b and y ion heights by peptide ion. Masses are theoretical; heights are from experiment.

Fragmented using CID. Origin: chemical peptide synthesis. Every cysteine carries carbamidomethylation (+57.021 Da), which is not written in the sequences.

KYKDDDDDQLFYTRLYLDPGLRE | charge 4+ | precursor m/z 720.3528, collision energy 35
286.1635; 70 y5^2 | 292.1656; 20 b2 | 325.6609; 10 b5^2
343.6770; 20 y6^2 | 383.1743; 30 b6^2 | 417.2456; 10 y3
420.2605; 20 b3 | 440.6878; 50 b7^2 | 444.9138; 10 y11^3
461.8736; 10 b11^3 | 474.2671; 50 y4 | 481.7507; 10 y8^2
498.2013; 90 b8^2 | 499.2683; 30 y12^3 | 535.2875; 30 b4
538.2928; 30 y9^2 | 548.2911; 30 y13^3 | 549.9106; 20 b13^3
562.2305; 100 b9^2 | 571.3198; 890 y5 | 585.9858; 20 y14^3
601.9443; 90 b14^3 | 616.3433; 40 y10^2 | 618.7726; 400 b10^2
628.6720; 40 y15^3 | 639.6390; 140 b15^3 | 650.3144; 50 b5
666.8671; 80 y11^2 | 667.0143; 90 y16^3 | 686.3468; 100 y6
692.3068; 300 b11^2 | 693.9935; 130 b16^3 | 705.3566; 20 y17^3
731.6882; 40 b17^3 | 743.6989; 20 y18^3 | 748.3988; 620 y12^2
765.3414; 70 b6 | 770.0305; 610 b18^3 | 773.8384; 30 b12^2
782.0413; 30 y19^3 | 799.4308; 80 y7 | 802.3814; 70 b19^3
820.3835; 10 y20^3 | 821.3885; 40 b20^3 | 821.9330; 1000 y13^2
824.3623; 50 b13^2 | 859.0832; 20 b21^3 | 863.0819; 40 y21^3
878.4750; 340 y14^2 | 880.3683; 80 b7 | 902.4128; 60 b14^2
911.1169; 140 b22^3 | 917.4363; 130 y22^3 | 942.5043; 150 y15^2
958.9549; 190 b15^2 | 962.4942; 40 y8 | 995.3953; 60 b8
1000.0178; 70 y16^2 | 1040.4866; 130 b16^2 | 1057.5312; 50 y17^2
1075.5782; 20 y9 | 1097.0286; 20 b17^2 | 1123.4539; 30 b9
1154.5420; 120 b18^2 | 1236.5378; 20 b10

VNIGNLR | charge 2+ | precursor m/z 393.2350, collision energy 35
175.1190; 110 y1 | 214.1186; 802 b2 | 286.6794; 66 y5^2
288.2030; 77 y2 | 327.2027; 385 b3 | 343.7008; 77 y6^2
384.2242; 44 b4 | 402.2459; 121 y3 | 459.2674; 1000 y4
498.2671; 33 b5 | 572.3515; 978 y5 | 611.3511; 22 b6
686.3944; 110 y6

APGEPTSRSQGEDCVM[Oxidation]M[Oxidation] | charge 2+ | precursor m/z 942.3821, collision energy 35
313.0887; 200 y2 | 355.1612; 200 b4 | 412.1570; 100 y3
572.1877; 250 y4 | 656.7918; 100 b13^2 | 687.2147; 150 y5
736.8072; 100 b14^2 | 765.3051; 1000 y13^2 | 786.3414; 350 b15^2
796.3948; 200 b8 | 816.2573; 200 y6 | 829.8264; 50 y14^2
858.3371; 400 y15^2 | 859.8591; 600 b16^2 | 873.2787; 300 y7
883.4268; 200 b9 | 906.8635; 500 y16^2 | 1001.3373; 50 y8
1011.4854; 600 b10 | 1068.5068; 150 b11 | 1088.3693; 150 y9
1197.5494; 450 b12 | 1244.4705; 100 y10 | 1312.5764; 700 b13
1331.5024; 100 y11 | 1472.6071; 100 b14 | 1529.6029; 500 y13
1571.6754; 450 b15

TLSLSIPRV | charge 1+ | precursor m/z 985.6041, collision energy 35
302.1711; 40 b3 | 371.2401; 530 y3 | 415.2551; 40 b4
484.3242; 440 y4 | 502.2871; 120 b5 | 571.3562; 210 y5
615.3712; 80 b6 | 684.4403; 240 y6 | 771.4723; 170 y7
868.5251; 1000 b8 | 884.5564; 180 y8

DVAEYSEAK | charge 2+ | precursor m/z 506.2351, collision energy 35
215.1026; 290 b2 | 218.1499; 20 y2 | 286.1397; 80 b3
347.1925; 20 y3 | 399.1874; 60 y7^2 | 415.1823; 110 b4
434.2245; 80 y4 | 578.2457; 40 b5 | 597.2878; 230 y5
665.2777; 20 b6 | 726.3304; 190 y6 | 797.3676; 1000 y7
865.3574; 20 b8

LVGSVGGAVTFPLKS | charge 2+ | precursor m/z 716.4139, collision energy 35
213.1598; 30 b2 | 234.1448; 60 y2 | 270.1812; 20 b3
347.2289; 30 y3 | 357.2133; 90 b4 | 396.2367; 20 y7^2
431.7553; 20 y8^2 | 444.2816; 760 y4 | 456.2816; 100 b5
460.2660; 50 y9^2 | 488.7767; 40 y10^2 | 513.3031; 40 b6
538.3110; 60 y11^2 | 570.3246; 60 b7 | 581.8270; 50 y12^2
591.3501; 310 y5 | 610.3377; 200 y13^2 | 641.3617; 120 b8
659.8719; 110 y14^2 | 663.8926; 60 b14^2 | 692.3978; 410 y6
740.4301; 90 b9 | 791.4662; 230 y7 | 841.4778; 210 b10
862.5033; 150 y8 | 919.5247; 260 y9 | 976.5462; 1000 y10
988.5462; 340 b11 | 1075.6146; 200 y11 | 1085.5990; 90 b12
1162.6466; 50 y12 | 1198.6830; 190 b13 | 1219.6681; 390 y13

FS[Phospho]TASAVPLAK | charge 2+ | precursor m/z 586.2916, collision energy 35
218.1499; 20 y2 | 299.6998; 10 y6^2 | 315.0740; 90 b2
331.2340; 30 y3 | 343.2158; 30 y7^2 | 378.7343; 20 y8^2
416.1217; 10 b3 | 428.2867; 1000 y4 | 429.2582; 230 y9^2
487.1588; 110 b4 | 512.7574; 30 y10^2 | 527.3552; 240 y5
574.1909; 60 b5 | 598.3923; 180 y6 | 685.4243; 410 y7
744.2964; 50 b7 | 756.4614; 140 y8 | 841.3492; 10 b8
857.5091; 130 y9 | 954.4332; 190 b9 | 1024.5074; 30 y10
1025.4703; 30 b10

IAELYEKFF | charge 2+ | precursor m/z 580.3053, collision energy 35
166.0863; 60 y1 | 185.1284; 160 b2 | 313.1547; 240 y2
314.1711; 360 b3 | 367.1814; 30 y5^2 | 424.2316; 30 b7^2
427.2551; 310 b4 | 441.2496; 230 y3 | 488.2448; 130 y7^2
497.7658; 180 b8^2 | 523.7633; 80 y8^2 | 570.2922; 330 y4
590.3184; 90 b5 | 719.3610; 210 b6 | 733.3555; 1000 y5
846.4396; 430 y6 | 847.4560; 620 b7 | 975.4822; 550 y7
994.5244; 950 b8 | 1046.5193; 110 y8